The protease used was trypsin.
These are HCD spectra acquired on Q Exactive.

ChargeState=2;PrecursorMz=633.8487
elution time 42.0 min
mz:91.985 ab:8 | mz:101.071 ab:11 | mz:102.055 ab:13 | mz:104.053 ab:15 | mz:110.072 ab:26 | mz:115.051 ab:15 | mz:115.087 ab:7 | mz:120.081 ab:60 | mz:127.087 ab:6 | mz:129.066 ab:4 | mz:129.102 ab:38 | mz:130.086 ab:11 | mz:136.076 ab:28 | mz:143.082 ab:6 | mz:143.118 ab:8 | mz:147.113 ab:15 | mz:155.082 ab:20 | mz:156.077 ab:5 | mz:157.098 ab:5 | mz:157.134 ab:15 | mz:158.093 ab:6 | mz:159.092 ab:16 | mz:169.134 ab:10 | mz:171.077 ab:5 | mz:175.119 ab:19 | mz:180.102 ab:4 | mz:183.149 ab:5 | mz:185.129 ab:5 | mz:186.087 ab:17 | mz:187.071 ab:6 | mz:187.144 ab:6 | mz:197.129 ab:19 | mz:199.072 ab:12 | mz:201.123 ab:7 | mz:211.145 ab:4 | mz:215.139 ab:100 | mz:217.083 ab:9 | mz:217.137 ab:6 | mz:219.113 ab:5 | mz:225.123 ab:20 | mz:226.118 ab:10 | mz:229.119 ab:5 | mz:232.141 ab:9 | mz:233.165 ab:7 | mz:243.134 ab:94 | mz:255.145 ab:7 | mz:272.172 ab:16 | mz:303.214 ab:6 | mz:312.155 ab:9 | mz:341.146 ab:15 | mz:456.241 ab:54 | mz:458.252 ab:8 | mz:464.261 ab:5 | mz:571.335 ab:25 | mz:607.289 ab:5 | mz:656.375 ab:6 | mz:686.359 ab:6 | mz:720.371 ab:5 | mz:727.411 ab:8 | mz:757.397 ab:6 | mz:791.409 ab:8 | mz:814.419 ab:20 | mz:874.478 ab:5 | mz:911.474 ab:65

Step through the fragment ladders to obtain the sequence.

A precursor at m/z 633.8487 with charge 2+ means a neutral mass of 1265.683 Da.

y ions read from the C-terminal end; the starting point is water plus a proton (19.018):
y1 175.119: +156.101 = R
y2 272.172: +97.053 = P
y3 458.252: +186.080 = W
y4 571.335: +113.083 = L/I
y5 686.359: +115.024 = D
y6 757.397: +71.038 = A
y7 814.419: +57.022 = G
y8 911.474: +97.055 = P
From the final y ion to the whole peptide (MH+): 355.22 = a gap (residues unknown)

What the steps support is [355.22]PGADLWPR; they leave the rest open. Any L could be I.

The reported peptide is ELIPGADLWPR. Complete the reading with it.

355.22 = ELI (calculated 355.211)
Its calculated mass is 1265.677 Da, and the precursor gives 1265.683.

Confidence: 99%
Peaks accounted for:
215.139	a2
243.134	b2
911.474	y8
456.241	y8++
571.335	y4
814.419	y7
225.123	b2-H2O
155.082	internal-PG
175.119	y1
159.092	immonium W
272.172	y2
341.146	internal-PGAD
102.055	a1
101.071	internal-GA-CO
226.118	internal-PGA
458.252	y3
201.123	internal-DL-CO
255.145	y2-NH3
757.397	y6
158.093	y1-NH3
127.087	internal-PG-CO
187.071	internal-AD
686.359	y5
183.149	internal-IP-CO
229.119	internal-DL
129.066	internal-GA
211.145	internal-IP